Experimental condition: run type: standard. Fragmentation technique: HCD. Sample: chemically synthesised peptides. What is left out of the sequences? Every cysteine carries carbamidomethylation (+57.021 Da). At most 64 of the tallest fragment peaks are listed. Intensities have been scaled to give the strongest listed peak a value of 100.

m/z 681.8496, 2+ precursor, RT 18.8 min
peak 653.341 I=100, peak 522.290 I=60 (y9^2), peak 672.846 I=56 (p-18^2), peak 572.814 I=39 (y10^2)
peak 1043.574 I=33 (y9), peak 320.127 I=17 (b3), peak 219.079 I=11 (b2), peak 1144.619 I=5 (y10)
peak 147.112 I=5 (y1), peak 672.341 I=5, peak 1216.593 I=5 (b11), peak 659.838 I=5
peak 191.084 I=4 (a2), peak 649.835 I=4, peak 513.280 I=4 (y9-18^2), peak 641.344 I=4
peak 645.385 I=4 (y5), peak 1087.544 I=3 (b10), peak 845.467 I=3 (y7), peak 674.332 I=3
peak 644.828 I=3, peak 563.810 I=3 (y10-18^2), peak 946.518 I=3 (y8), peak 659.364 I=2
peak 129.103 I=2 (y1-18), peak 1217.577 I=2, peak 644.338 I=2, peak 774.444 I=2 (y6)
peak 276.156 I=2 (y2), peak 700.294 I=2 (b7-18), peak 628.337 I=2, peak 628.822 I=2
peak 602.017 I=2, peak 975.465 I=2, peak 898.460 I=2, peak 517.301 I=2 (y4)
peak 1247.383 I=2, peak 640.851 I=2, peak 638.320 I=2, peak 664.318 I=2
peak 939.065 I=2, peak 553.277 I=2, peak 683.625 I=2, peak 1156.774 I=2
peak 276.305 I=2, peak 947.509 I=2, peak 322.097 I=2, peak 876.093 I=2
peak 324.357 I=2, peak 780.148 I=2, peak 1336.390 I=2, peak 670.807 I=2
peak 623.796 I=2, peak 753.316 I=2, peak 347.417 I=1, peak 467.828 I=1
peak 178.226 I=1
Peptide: SMTPTAEKQLEK
Match confidence: high
Modified residues: none
Molecular formula: C57H99N15O21S
Calculated monoisotopic mass: 1361.6861 Da
Error: -1.0 ppm
Cleavages seen: 9 of 11
Precursor neutral mass: 1361.685 Da
Order taken from the database: S1-M2, Q9-L10